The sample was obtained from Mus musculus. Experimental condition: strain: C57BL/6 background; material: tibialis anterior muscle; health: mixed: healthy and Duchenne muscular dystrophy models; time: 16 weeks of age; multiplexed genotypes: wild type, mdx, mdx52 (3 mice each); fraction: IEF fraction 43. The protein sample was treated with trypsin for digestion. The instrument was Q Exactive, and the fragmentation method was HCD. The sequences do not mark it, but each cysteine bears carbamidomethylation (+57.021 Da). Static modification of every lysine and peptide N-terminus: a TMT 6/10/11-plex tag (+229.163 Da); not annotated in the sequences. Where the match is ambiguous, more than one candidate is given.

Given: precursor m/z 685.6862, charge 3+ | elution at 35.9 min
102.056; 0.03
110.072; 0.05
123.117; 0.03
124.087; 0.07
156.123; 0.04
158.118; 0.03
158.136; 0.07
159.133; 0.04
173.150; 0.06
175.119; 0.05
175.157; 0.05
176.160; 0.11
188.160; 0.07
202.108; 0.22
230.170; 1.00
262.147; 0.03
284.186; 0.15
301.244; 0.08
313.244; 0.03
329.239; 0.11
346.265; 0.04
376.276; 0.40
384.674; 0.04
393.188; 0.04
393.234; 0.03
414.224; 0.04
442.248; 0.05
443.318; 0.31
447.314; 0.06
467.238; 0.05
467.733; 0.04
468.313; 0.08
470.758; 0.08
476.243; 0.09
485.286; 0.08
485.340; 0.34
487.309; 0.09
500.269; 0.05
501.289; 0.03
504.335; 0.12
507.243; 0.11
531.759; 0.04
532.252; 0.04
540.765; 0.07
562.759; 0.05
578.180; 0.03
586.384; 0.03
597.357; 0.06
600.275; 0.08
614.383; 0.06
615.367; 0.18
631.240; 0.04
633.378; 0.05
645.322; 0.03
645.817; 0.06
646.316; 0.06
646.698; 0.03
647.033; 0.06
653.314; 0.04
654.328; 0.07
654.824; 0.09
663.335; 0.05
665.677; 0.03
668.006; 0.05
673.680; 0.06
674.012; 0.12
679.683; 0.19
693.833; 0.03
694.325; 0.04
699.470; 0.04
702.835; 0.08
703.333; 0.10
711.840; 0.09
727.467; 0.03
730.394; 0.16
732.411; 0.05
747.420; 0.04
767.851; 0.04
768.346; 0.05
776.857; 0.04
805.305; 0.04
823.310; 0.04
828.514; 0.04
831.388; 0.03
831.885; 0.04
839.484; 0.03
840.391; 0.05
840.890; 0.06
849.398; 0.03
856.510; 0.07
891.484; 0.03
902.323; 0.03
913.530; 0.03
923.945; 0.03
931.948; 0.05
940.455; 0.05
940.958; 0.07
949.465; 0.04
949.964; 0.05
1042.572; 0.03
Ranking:
1. VRELEGEVENEQK and a calcium ion in place of two protons (+37.947 Da), position not fixed by the fragments, 90%
Annotation: y1 (376.28) | y2 (504.34) | y3 (633.38) | y4 (747.42) | y6(2+) (507.24) | y8(2+) (600.28) | b1 (329.24) | b2 (485.34) | b3 (614.38) | b4 (727.47) | b5 (856.51) | b6 (913.53) | b7 (1042.57) | b9(2+) (654.82) | b10(2+) (711.84) | b12(2+) (840.39) | y2-NH3 (487.31) | y3-H2O (615.37) | y4-NH3 (730.39) | y7-H2O(2+) (562.76) | y11-H2O(2+) (776.86) | b2-NH3 (468.31) | b3-NH3 (597.36) | b5-NH3 (839.48) | b9-H2O(2+) (645.82) | b10-H2O(2+) (702.84) | b10-NH3(2+) (703.33) | b11-NH3(2+) (767.85) | b12-H2O(2+) (831.39) | b12-NH3(2+) (831.89) | a1 (301.24) | a3 (586.38) | a4 (699.47) | a5 (828.51) | precursor-H2O(3+) (679.68) | immonium E (102.06) | whole tag (230.17) | b9-H2O(2+) 13C (646.32) | b11-NH3(2+) 13C (768.35) | b12(2+) 13C (840.89)